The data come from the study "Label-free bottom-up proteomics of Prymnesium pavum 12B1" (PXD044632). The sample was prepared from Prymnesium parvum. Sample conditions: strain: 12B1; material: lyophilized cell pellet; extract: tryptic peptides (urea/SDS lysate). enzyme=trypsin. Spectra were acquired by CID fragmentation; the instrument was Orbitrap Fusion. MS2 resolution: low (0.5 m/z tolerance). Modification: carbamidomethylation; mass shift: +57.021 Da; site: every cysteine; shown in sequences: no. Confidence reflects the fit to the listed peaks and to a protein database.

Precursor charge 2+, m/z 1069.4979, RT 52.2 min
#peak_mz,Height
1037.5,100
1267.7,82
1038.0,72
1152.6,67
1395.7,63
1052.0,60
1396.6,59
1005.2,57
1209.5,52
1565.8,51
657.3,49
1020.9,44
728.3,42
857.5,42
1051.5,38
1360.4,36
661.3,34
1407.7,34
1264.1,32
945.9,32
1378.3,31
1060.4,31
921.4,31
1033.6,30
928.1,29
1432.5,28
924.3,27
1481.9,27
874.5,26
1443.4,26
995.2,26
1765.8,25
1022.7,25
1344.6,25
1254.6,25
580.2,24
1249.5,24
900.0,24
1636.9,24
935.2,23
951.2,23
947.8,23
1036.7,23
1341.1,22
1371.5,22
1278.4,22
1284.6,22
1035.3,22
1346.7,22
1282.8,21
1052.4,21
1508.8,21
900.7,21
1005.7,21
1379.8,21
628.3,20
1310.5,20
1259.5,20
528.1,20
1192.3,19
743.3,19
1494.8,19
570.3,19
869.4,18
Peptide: ILQM(+15.99)AGIQDCYTASQGHTK
Match probability: 0.99
Other contenders: none in contention
PTMs: oxidation on M4 | Calculated mass: 2136.9932 Da | Precursor mass error: -5.6 ppm | Cleavages seen: 9 of 18 | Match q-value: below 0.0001 | Protein match: Small ribosomal subunit protein uS5 (AB1Y20_004069, A0AB34J8R8) | Residues: 201-219 | Taxon: Prymnesium parvum
Assigned peaks: 570.3 -> y5, 657.3 -> y6, 728.3 -> y7, 1152.6 -> y10, 1267.7 -> y11, 1395.7 -> y12, 1508.8 -> y13, 1565.8 -> y14, 1636.9 -> y15, 1765.8 -> y16-H2O, 1060.4 -> prec-H2O²⁺, 1396.6 -> y12 iso1